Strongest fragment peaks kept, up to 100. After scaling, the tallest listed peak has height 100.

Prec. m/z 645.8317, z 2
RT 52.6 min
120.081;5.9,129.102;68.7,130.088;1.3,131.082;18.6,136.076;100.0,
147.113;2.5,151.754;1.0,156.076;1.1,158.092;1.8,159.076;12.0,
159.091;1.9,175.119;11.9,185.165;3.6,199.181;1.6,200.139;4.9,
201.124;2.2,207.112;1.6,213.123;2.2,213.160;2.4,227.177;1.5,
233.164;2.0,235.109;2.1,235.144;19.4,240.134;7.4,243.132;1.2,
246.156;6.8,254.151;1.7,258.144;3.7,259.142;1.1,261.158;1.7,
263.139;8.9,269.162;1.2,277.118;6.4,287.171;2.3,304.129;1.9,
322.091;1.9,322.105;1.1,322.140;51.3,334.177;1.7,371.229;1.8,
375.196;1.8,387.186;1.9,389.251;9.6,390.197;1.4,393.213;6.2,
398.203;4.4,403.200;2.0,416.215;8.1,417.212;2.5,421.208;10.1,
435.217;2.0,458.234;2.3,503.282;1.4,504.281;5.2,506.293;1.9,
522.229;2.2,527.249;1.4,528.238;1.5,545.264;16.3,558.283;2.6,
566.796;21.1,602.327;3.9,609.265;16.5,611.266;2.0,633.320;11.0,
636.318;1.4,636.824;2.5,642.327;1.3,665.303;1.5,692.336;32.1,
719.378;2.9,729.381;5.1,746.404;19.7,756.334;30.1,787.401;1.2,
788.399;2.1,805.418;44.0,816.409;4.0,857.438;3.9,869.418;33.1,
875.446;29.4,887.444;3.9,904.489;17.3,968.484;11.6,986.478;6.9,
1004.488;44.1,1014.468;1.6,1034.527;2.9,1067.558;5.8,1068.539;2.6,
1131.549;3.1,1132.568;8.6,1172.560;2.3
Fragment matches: a2 131.082, y1-NH3 158.092, b2 159.076, y1 175.119, y2-NH3 259.142, b3-H2O 269.162, b3 287.171, KEE internal 387.186, y3 389.251, b4-H2O 398.203, b4 416.215, y4 504.281, b5-H2O 527.249, y9-NH3++ 558.283, y9++ 566.796, y5 633.320, precursor-H2O++ 636.824, y6-NH3 729.381, y6 746.404, y7-H2O 857.438, y7 875.446, y8-H2O 986.478, y8 1004.488
Suggested sequence: SAKEELEDLTR
Confidence: 99%
Monoisotopic mass: 1289.6463 Da
Precursor error: +2.0 ppm
Bond coverage: 8 of 10
Source protein: Cytochrome b559 subunit alpha (psbE, A0A6B7IKF4)
Measured neutral mass: 1289.649 Da
Cleavage: one end was not made by the enzyme

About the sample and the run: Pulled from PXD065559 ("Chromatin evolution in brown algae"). Nuclei isolation and acid extraction of histones, TCA precipitation, short run on 14% SDS-PAGE, in-gel trypsin digestion; nanoLC-MS/MS on C18 with Orbitrap Astral (DDA, HCD) or Orbitrap Exploris 480. Sample details: organism: Undaria pinnatifida; medium: Provasoli enriched seawater; extract: acid-extracted histones, in-gel trypsin digest; method: Orbitrap Astral, data-dependent acquisition. The sample was digested using trypsin. The spectra were recorded with HCD fragmentation.